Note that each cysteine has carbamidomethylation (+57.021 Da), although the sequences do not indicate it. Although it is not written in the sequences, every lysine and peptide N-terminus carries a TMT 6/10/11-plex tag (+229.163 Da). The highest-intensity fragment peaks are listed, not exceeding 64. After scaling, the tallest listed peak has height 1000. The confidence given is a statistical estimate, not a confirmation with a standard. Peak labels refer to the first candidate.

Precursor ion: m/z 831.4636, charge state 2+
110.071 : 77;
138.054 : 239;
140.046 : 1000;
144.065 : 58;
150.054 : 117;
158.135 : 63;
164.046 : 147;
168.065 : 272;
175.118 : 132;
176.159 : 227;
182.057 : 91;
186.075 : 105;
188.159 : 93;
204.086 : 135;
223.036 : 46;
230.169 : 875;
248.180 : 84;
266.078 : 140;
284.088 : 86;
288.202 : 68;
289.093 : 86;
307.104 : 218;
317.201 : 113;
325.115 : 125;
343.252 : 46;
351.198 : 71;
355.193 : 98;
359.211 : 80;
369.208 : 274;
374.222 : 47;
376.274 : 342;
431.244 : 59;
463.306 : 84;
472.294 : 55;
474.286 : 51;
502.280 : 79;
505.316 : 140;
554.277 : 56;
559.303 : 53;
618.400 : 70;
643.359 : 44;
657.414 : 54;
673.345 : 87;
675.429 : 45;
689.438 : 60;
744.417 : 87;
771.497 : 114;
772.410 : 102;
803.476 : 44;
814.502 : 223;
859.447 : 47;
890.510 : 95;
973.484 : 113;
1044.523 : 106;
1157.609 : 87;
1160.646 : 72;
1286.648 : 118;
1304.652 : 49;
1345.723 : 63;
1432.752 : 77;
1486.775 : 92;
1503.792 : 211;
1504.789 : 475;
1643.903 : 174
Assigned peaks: intact tag = 230.169 | b1 = 317.201 | b2 = 374.222 | y1 = 376.274 | b3 = 431.244 | a4 = 474.286 | b4 = 502.280 | y2 = 505.316 | b5 = 559.303 | y3 = 618.400 | b7 = 673.345 | y4 = 689.438 | a8 = 744.417 | b8 = 772.410 | y5 = 803.476 | b9 = 859.447 | y6 = 890.510 | b10 = 973.484 | b11 = 1044.523 | b12 = 1157.609 | y10 = 1160.646 | b13 = 1286.648 | y13 = 1345.723
ID: SGGAGGGVSNALEK [99%]
Modified residues: only the fixed ones
Chemical formula: C64[13C]8H122N18[15N]2O24
Calculated mass: 1660.9150 Da
Matched intensity: 33%
Bonds covered: 12 of 13
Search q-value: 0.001
Source protein: Uncharacterized protein (NEMVEDRAFT_v1g207976, A7S7G8)
Order not fixed by the main ion series: none

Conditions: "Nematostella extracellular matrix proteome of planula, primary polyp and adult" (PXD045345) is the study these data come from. Species: Nematostella vectensis. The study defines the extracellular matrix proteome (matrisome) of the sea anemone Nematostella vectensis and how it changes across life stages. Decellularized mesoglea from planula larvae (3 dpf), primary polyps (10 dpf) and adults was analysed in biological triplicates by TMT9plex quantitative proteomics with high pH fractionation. Sample details: material: decellularized mesoglea (extracellular matrix). Digestion of the proteins employed trypsin. Instrument of acquisition: Q Exactive.